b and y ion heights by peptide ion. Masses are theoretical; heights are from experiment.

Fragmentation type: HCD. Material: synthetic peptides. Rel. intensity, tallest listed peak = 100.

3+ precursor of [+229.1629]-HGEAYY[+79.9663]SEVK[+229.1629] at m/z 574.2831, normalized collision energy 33
277.150 16 b3²⁺
312.669 44 b4²⁺
367.229 9 b1
376.276 100 y1
394.200 22 b5²⁺
424.251 3 b2
475.344 81 y2
515.715 56 b6²⁺
549.260 8 y6²⁺
553.293 29 b3
559.231 15 b7²⁺
604.387 29 y3
623.753 11 b8²⁺
624.330 77 b4
691.419 72 y4
787.394 45 b5
934.448 20 y5
1030.423 7 b6
1246.498 4 b8

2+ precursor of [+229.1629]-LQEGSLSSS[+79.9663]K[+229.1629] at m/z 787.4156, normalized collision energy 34
343.254 100 b1
376.276 79 y1
471.313 65 b2
600.355 58 b3
657.377 22 b4
717.338 4 y4
744.409 48 b5
857.493 38 b6
944.525 37 b7
1031.557 9 b8

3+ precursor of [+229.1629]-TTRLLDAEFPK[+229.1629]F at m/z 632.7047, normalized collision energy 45
166.086 11 y1
294.687 29 b3²⁺
310.702 4 y3²⁺
331.218 13 b1
351.229 4 b4²⁺
407.771 7 b5²⁺
432.266 13 b2
465.285 100 b6²⁺
500.803 10 b7²⁺
523.344 32 y2
565.324 37 b8²⁺
588.367 6 b3
620.397 81 y3
638.859 8 b9²⁺
687.385 4 b10²⁺
701.451 3 b4
767.465 17 y4
783.448 3 y11²⁺
814.535 5 b5
896.508 4 y5
929.562 30 b6
967.545 7 y6
1000.599 6 b7
1082.572 4 y7
1129.641 23 b8
1276.710 3 b9

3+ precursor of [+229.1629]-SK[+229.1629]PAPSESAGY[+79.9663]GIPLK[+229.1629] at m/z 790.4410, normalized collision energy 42
293.710 5 y3²⁺
317.202 6 b1
337.734 11 b2²⁺
376.276 58 y1
386.260 3 b3²⁺
421.779 21 b4²⁺
470.305 3 b5²⁺
489.360 21 y2
513.821 11 b6²⁺
578.342 25 b7²⁺
586.413 100 y3
621.858 20 b8²⁺
657.377 11 b9²⁺
674.460 16 b2
685.888 25 b10²⁺
699.497 3 y4
756.518 6 y5
807.402 6 b11²⁺
835.913 6 b12²⁺
842.550 10 b4
1026.635 1 b6
1056.569 2 y7
1155.677 2 b7
1242.709 2 b8
1370.768 1 b10

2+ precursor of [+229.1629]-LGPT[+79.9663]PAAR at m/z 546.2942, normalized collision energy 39
175.119 39 y1
246.156 15 y2
317.193 2 y3
343.254 29 b1
400.276 26 b2
414.246 100 y4
678.343 2 b4

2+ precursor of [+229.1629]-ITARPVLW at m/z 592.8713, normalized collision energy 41
205.097 59 y1
318.181 47 y2
336.224 32 b4²⁺
343.254 71 b1
384.750 9 b5²⁺
434.284 29 b6²⁺
444.302 71 b2
490.826 12 b7²⁺
514.302 50 y4
515.339 59 b3
670.404 6 y5
671.440 9 b4
741.441 21 y6
842.488 100 y7
867.561 6 b6

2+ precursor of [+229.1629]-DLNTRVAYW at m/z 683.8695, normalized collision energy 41
205.097 44 y1
345.197 82 b1
368.160 22 y2
415.240 59 b5²⁺
458.281 52 b2
464.774 7 b6²⁺
500.293 13 b7²⁺
572.324 100 b3
581.825 6 b8²⁺
673.372 44 b4
694.367 10 y5
795.415 18 y6
829.473 2 b5
909.458 13 y7
1022.542 94 y8

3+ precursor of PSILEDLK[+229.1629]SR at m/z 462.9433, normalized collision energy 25
175.119 3 y1
185.092 16 b2
298.176 6 b3
366.750 11 y4²⁺
411.260 2 b4
424.264 6 y5²⁺
488.785 18 y6²⁺
545.327 44 y7²⁺
601.869 57 y8²⁺
645.385 100 y9²⁺
655.330 2 b6

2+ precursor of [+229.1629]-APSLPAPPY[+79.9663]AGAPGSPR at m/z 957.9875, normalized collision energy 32
175.119 6 y1
272.172 22 y2
301.207 100 b1
359.204 6 y3
398.260 4 b2
416.225 2 y4
485.292 26 b3
513.278 37 y5
526.732 1 y10²⁺
575.258 29 y11²⁺
584.315 6 y6
598.376 71 b4
641.337 6 y7
659.303 7 y13²⁺
695.429 4 b5
712.374 3 y8
715.845 2 y14²⁺
766.466 42 b6
807.887 6 y16²⁺
863.519 1 b7
1052.456 4 y10
1149.509 41 y11
1203.601 1 b9
1220.546 5 y12
1274.638 1 b10
1317.599 41 y13
1402.697 7 b12
1430.683 3 y14
1614.768 21 y16

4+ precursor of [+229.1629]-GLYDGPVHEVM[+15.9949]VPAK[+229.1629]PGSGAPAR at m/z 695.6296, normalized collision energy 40
175.119 31 y1
287.192 14 b1
343.209 8 y3
400.276 26 b2
471.267 5 y5
534.787 32 b8²⁺
558.299 5 y6
563.339 20 b3
570.838 6 y10²⁺
599.309 37 b9²⁺
615.321 6 y7
617.003 3 y16³⁺
619.364 87 y11²⁺
648.843 8 b10²⁺
668.899 16 y12²⁺
678.366 90 b4
712.374 66 y8
735.387 100 b5
742.416 7 y13²⁺
791.951 3 y14²⁺
832.440 22 b6
856.472 4 y15²⁺
931.509 84 b7
1140.669 3 y10
1237.721 42 y11

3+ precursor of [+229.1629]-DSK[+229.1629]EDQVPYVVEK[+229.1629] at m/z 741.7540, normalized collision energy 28
345.197 6 b1
376.276 23 y1
395.247 2 b3²⁺
459.768 4 b4²⁺
482.289 3 y6²⁺
505.318 23 y2
517.282 100 b5²⁺
581.311 71 b6²⁺
604.387 29 y3
630.845 37 b7²⁺
679.372 5 b8²⁺
703.455 18 y4
760.904 10 b9²⁺
810.438 5 b10²⁺
859.972 2 b11²⁺
866.518 10 y5
918.530 1 b4
924.493 1 b12²⁺
940.032 2 y12²⁺
963.571 51 y6
1033.557 20 b5
1062.640 3 y7
1161.615 14 b6
1190.698 4 y8
1260.684 8 b7